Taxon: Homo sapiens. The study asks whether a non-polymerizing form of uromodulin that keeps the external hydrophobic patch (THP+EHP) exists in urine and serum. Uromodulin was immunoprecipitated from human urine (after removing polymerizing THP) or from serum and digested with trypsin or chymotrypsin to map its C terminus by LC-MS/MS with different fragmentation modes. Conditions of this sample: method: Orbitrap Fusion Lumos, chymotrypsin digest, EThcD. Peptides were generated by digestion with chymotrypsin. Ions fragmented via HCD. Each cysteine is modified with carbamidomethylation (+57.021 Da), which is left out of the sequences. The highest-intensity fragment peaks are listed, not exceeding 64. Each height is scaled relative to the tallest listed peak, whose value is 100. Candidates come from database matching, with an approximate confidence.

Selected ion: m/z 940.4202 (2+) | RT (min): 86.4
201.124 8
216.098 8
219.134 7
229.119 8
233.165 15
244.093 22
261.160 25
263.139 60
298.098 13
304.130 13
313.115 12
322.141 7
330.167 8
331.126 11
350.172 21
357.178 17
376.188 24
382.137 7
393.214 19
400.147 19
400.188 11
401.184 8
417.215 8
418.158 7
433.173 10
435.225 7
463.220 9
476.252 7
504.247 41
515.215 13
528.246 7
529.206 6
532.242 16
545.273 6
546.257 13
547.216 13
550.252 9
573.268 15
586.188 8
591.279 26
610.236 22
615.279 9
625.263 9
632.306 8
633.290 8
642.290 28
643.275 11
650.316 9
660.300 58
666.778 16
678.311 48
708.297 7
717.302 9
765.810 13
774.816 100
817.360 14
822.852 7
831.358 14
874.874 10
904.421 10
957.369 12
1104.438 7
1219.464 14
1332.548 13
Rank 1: HCQCKQDFN[+0.9840]ITDISL, firm, 99%
Calculated mass: 1878.8240 Da
Precursor error: +1.0 ppm
Intensity explained: 31%
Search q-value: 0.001
Organism: Homo sapiens
Order not fixed by the main ion series: H1-C2, Q3-C4, K5-D7
Peak identities:
  201.124 y2-18
  219.134 y2
  298.098 b2
  330.167 int(N[+0.9840]IT)
  376.188 int(FN[+0.9840]I)
  586.188 b4
  610.236 b9(2+)
  666.778 b10(2+)
  708.297 b11-18(2+)
  717.302 b11(2+)
  765.810 b12-18(2+)
  774.816 b12(2+)
  822.852 b13-17(2+)
  831.358 b13(2+)
  874.874 b14(2+)
  957.369 b7
  1104.438 b8
  1219.464 b9
  1332.548 b10